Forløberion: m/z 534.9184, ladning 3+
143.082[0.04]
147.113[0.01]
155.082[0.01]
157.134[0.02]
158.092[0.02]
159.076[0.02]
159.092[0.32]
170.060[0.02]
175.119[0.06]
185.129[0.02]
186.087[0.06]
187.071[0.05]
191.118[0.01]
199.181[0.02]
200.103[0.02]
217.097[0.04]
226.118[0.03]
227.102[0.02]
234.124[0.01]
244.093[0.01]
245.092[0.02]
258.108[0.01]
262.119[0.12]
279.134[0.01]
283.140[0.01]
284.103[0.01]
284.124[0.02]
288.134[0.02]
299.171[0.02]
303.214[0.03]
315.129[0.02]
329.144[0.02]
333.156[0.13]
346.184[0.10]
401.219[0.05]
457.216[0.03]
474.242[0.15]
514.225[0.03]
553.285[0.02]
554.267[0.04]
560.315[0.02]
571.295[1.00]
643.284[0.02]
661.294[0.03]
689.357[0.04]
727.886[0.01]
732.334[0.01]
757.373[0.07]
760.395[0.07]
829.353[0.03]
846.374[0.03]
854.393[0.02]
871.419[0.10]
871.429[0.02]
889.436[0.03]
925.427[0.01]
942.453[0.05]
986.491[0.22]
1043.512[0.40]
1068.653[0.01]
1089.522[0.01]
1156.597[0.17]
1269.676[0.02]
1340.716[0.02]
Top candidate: AAGEGQFANWPQGNR 0.99
PTMs: none
Molecular formula: C69H99N23O22
Calculated monoisotopic mass: 1601.7335 Da
Matched intensity: 63%
From protein: Putative gag-pol protein (gag-pol, A0A346I7J8)
Protein positions: 141-155
Species: Mus musculus
Annotated peaks: 175.12 is y1+ +R; 346.18 is y3+ +GN; 474.24 is y4+ +Q; 571.30 is y5+ +P; 757.37 is y6+ +W; 871.42 is y7+ +N; 942.45 is y8+ +A; 1089.52 is y9+ +F; 143.08 is b2+ +AA; 200.10 is b3+ +G; 329.14 is b4+ +E; 514.23 is b6+ +GQ; 661.29 is b7+ +F; 732.33 is b8+ +A; 846.37 is b9+ +N; 158.09 is y1-NH3+; 457.22 is y4-NH3+; 554.27 is y5-NH3+; 854.39 is y7-NH3+; 925.43 is y8-NH3+; 643.28 is b7-H2O+; 829.35 is b9-NH3+; 159.08 is int GE-CO; 186.09 is int GQ; 187.07 is int GE; 226.12 is int PQ; 244.09 is int GEG; 258.11 is int AGE; 283.14 is int PQG; 315.13 is int EGQ; 333.16 is int GQF; 159.09 is imm(W)

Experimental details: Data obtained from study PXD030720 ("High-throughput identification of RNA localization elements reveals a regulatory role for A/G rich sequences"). Organism: Mus musculus. Digestion: trypsin. The peptides were measured on Q Exactive HF. Multiply charged fragments may be listed at their singly charged m/z, since the data were charge-deconvoluted.